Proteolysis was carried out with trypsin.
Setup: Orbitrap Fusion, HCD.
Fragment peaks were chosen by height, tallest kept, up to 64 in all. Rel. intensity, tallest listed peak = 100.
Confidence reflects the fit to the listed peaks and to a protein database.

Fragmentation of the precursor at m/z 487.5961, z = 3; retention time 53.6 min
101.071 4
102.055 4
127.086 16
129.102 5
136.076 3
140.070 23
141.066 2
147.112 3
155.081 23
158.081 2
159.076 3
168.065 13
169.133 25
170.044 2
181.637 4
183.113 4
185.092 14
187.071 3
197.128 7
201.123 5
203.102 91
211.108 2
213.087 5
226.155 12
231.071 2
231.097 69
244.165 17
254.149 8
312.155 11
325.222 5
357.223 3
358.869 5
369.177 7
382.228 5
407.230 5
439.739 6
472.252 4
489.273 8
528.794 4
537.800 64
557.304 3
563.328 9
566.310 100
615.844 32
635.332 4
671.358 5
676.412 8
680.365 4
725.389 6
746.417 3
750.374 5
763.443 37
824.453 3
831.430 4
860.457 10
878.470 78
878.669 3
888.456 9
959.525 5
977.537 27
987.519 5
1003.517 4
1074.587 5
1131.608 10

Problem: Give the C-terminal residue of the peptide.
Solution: Lysine [K].

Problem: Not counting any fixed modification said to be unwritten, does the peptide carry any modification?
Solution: Nope.

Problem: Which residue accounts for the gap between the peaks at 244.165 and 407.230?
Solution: The spacing comes out at 163.065. That corresponds to tyrosine (Y), residue mass 163.063.

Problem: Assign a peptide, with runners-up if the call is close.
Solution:
#1 TEVGPVDSLRYPK | confident

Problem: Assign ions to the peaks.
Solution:
- 102.055: imm(E)
- 127.086: GP-CO internal
- 129.102: y1-H2O
- 136.076: imm(Y)
- 147.112: y1
- 155.081: GP internal
- 169.133: PV-CO internal
- 183.113: SL-H2O internal
- 197.128: PV internal
- 201.123: SL internal
- 203.102: a2
- 213.087: b2-H2O
- 226.155: y2-H2O
- 231.097: b2
- 244.165: y2
- 254.149: VGP internal
- 312.155: b3-H2O
- 357.223: SLR internal
- 369.177: b4-H2O
- 382.228: y6++
- 407.230: y3
- 439.739: y7++
- 472.252: DSLR internal
- 489.273: y8++
- 528.794: y9-H2O++
- 537.800: y9++
- 557.304: y10-H2O++
- 563.328: y4
- 566.310: y10++
- 615.844: y11++
- 671.358: y12-H2O++
- 676.412: y5
- 680.365: y12++
- 746.417: y6-NH3
- 763.443: y6
- 860.457: y7-H2O
- 878.470: y7
- 959.525: y8-H2O
- 977.537: y8
- 1074.587: y9
- 1131.608: y10

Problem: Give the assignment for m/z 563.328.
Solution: The ion y4 accounts for m/z 563.328: the last 4 residues (RYPK), charge 1+.